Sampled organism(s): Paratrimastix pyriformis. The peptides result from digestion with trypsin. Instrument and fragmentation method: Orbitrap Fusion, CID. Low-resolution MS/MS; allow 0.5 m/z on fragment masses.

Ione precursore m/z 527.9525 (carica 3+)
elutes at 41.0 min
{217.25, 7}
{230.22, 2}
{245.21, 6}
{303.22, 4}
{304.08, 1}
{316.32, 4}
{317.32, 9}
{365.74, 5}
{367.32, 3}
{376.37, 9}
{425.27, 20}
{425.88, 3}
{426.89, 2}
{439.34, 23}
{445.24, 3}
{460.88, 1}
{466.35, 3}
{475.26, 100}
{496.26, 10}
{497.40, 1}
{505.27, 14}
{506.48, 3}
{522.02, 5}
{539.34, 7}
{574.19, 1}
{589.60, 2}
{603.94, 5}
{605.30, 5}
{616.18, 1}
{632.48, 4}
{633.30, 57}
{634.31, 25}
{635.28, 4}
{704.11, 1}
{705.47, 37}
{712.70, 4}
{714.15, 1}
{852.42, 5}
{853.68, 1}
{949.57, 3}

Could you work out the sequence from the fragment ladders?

Precursor neutral mass is 1580.836 Da (m/z 527.9525, charge state 3+).

For the y series, read from the C-terminus and start from water plus a proton (19.018):
y1 376.37: +357.35 = K(+229.16)
y2 505.27: +128.90 = E
y3 634.31: +129.04 = E
y4 705.47: +71.16 = A
y5 852.42: +146.95 = F
y6 949.57: +97.15 = P
Gap between the last y ion and the whole peptide (MH+): 632.27 = a gap (residues unknown)

b ladder, read from the N-terminal end, beginning with a proton (1.007):
b1 367.32: +366.31 = H with the terminal +229.16
b2 496.26: +128.94 = E
b3 633.30: +137.04 = H

Answer: the peptide is (tmt)-HEHPFAEEK(tmt), with calculated mass 1580.835 Da.

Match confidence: 99%
Fragment matches: 317.32 is b3++; 365.74 is b4++; 367.32 is b1+; 376.37 is y1+; 439.34 is b5++; 496.26 is b2+; 497.40 is b2+ isotope; 505.27 is y2+; 522.02 is p-H2O+++; 539.34 is b7++; 603.94 is b8++; 605.30 is a3+; 633.30 is b3+; 634.31 is y3+; 635.28 is y3+ isotope; 705.47 is y4+; 852.42 is y5+; 949.57 is y6+